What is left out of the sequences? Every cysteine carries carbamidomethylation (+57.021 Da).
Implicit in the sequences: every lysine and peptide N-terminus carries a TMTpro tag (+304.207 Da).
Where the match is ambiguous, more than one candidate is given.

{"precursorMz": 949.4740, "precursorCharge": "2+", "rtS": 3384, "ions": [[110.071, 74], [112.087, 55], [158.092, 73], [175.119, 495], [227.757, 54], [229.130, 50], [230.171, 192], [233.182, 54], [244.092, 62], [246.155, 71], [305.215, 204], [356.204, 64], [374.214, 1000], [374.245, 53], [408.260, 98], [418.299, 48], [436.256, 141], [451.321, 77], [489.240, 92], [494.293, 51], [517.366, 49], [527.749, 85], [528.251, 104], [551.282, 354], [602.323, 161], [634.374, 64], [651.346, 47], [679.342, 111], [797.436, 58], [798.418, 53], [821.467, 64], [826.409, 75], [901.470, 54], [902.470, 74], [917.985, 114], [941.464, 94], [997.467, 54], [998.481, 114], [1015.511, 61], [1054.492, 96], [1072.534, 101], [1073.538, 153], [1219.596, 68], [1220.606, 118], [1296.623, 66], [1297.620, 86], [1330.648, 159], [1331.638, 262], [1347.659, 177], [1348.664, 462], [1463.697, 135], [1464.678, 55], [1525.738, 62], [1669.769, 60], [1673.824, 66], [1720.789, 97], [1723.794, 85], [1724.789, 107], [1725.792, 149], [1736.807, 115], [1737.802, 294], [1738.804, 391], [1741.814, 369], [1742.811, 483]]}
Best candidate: MDQFGNGLEIDQAR
Conf.: 99%
Other candidates: nothing close
Formula: C74[13C]7H129N21[15N]2O27S; Theoretical neutral mass: 1896.9325 Da; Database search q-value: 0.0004; From protein: Exonuclease 1 (EXO1, Q9UQ84); Species: Homo sapiens; Measured neutral mass: 1896.933 Da
Annotated peaks: immonium R-NH3 at 112.087, y1-NH3 at 158.092, y1 at 175.119, y2-NH3 at 229.130, int. DQ at 244.092, y2 at 246.155, whole tag at 305.215, y3-H2O at 356.204, y3 at 374.214, a1 at 408.260, b1 at 436.256, y4 at 489.240, y10-NH3²⁺ at 528.251, b2 at 551.282, y5 at 602.323, a3 at 651.346, b3 at 679.342, b4 at 826.409, y8 at 901.470, b6 at 997.467, y9-NH3 at 998.481, y9 at 1015.511, b7 at 1054.492, y10 at 1072.534, y11 at 1219.596, b9 at 1296.623, b9+i at 1297.620, y12-NH3 at 1330.648, y12 at 1347.659

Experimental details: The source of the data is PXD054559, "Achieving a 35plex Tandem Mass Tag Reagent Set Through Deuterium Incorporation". Sample: Homo sapiens. Sample conditions: material: cells. Cleaved with trypsin. MS2 fragmentation method: HCD.